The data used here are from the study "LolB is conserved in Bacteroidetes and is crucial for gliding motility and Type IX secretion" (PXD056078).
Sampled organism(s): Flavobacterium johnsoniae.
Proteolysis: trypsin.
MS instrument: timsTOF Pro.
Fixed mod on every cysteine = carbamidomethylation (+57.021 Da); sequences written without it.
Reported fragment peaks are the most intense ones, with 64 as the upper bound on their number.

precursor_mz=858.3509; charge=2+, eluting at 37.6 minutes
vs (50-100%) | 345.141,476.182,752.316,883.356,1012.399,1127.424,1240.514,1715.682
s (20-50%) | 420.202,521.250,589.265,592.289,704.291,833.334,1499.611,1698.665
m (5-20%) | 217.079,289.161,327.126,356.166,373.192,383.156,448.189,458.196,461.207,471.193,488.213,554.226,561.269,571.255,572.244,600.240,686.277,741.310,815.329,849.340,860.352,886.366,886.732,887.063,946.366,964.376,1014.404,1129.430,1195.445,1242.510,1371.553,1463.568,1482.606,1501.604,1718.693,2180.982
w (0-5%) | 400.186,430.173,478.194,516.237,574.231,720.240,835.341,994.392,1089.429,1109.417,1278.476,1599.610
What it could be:
  TDQMLDEMCATMGGR: 99%
Mods: only the fixed ones | Elemental formula: C65H110N20O26S4 | Calculated mass: 1714.6783 Da | Bond coverage: 11 of 14 | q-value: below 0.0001 | Organism: Flavobacterium johnsoniae | Observed mass: 1714.687 Da
Peak identities:
ion	m/z
y3	289.161
y4	420.202
y5	521.250
y6	592.289
y7	752.316
y8	883.356
y9	1012.399
y10	1127.424
y11	1240.514
y12	1371.553
y12++	686.277
y13	1499.611
b2	217.079
b3	345.141
b4	476.182
b5	589.265
b6	704.291
b7	833.334
b8	964.376
b10	1195.445
y9-H2O	994.392
y10-H2O	1109.417
y13-H2O++	741.310
b3-H2O	327.126
b5-H2O	571.255
b5-NH3	572.244
b7-H2O	815.329
b8-H2O	946.366
b11-H2O	1278.476
a4	448.189
a5	561.269
parent-H2O++	849.340
parent	1715.682
int QML	373.192